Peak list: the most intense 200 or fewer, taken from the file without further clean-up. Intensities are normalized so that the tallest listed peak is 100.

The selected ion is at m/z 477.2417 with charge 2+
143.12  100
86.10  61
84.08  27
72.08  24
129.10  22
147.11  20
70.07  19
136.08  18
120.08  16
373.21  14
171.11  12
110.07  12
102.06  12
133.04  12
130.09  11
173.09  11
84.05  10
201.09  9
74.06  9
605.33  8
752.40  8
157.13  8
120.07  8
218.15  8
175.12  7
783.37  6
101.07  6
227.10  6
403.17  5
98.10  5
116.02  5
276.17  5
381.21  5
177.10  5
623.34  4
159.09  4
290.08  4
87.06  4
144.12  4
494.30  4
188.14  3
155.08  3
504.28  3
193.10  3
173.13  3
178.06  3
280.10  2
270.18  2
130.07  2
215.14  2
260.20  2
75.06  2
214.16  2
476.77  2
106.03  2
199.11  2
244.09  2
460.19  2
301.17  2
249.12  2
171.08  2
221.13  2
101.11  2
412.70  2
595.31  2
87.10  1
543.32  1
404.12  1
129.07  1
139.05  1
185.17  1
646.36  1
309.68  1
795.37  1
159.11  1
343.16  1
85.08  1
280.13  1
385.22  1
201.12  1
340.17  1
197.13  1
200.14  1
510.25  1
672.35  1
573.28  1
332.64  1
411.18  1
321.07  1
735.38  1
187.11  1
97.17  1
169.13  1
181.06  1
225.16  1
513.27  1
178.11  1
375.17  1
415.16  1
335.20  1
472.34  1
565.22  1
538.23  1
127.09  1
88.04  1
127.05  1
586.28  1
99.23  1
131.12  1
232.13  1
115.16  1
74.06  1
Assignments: 143.12 is a1, 86.10 is L/I immonium, 84.08 is K-17 immonium, 129.10 is y1-18, 147.11 is y1, 136.08 is Y immonium, 171.11 is b1, 102.06 is E immonium, 133.04 is C(cam) immonium, 130.09 is y1-17, 84.05 is E-18 immonium, 605.33 is y5-18, 218.15 is y2, 783.37 is y6, 403.17 is C[+57.0215]EL internal, 381.21 is y3, 623.34 is y5, 290.08 is C[+57.0215]E internal, 144.12 is a1 isotope, 494.30 is y4, 460.19 is b3, 101.11 is K immonium, 87.10 is L/I immonium isotope, 85.08 is K-17 immonium isotope, 201.12 is y2-17, 200.14 is y2-18
Proposed peptides:
- [+57.0215]-LC[+57.0215]ELYAK [tentative]
- [+57.0215]-IC[+57.0215]ELYAK [speculative]
The sequence fits with Ile and with Leu.
Measured neutral mass: 952.469 Da

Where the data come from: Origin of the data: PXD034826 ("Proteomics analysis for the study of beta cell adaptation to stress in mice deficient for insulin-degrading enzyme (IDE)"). The origin of the sample is Mus musculus. Conditions of this sample: strain: NOD; material: pancreatic islets. Peptides were generated by digestion with trypsin. Acquisition was done on timsTOF. Charge deconvolution was applied to those fragments whose charge was readable.